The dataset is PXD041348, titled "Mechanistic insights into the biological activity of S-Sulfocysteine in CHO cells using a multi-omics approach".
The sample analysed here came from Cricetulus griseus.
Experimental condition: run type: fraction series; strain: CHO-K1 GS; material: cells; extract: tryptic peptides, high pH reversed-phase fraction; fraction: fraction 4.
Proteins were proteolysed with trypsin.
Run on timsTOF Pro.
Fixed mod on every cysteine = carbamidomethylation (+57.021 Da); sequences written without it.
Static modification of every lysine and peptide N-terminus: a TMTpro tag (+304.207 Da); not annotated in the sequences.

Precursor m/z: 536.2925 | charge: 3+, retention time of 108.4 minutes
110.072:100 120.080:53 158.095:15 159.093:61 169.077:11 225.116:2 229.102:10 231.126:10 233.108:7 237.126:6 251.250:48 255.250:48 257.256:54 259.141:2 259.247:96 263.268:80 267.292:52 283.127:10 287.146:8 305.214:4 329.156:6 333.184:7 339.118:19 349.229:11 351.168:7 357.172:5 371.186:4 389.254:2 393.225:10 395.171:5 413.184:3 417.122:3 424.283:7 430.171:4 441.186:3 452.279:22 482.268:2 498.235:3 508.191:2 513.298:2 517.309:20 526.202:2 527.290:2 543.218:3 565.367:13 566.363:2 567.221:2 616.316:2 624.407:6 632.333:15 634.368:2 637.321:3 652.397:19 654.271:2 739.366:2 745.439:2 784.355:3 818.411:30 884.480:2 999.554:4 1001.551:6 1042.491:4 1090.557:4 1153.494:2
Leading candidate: FLSHWDQITR (99%)
Monoisotopic mass: 1605.8588 Da
Error: -2.0 ppm
Explained intensity: 41%
Bonds covered: 7 of 9
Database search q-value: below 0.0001
Stretches of unproven order: I8-R10
Peaks accounted for:
| m/z | ion |
|---|---|
| 110.072 | immonium H |
| 120.080 | immonium F |
| 158.095 | y1-NH3 |
| 159.093 | immonium W |
| 259.141 | y2-NH3 |
| 305.214 | intact tag |
| 357.172 | internal DQI |
| 389.254 | y3 |
| 424.283 | a1 |
| 430.171 | internal WDQ |
| 452.279 | b1 |
| 517.309 | y4 |
| 526.202 | internal SHWD |
| 565.367 | b2 |
| 624.407 | a3 |
| 632.333 | y5 |
| 652.397 | b3 |
| 818.411 | y6 |
| 1042.491 | y8 |
| 1090.557 | b6 |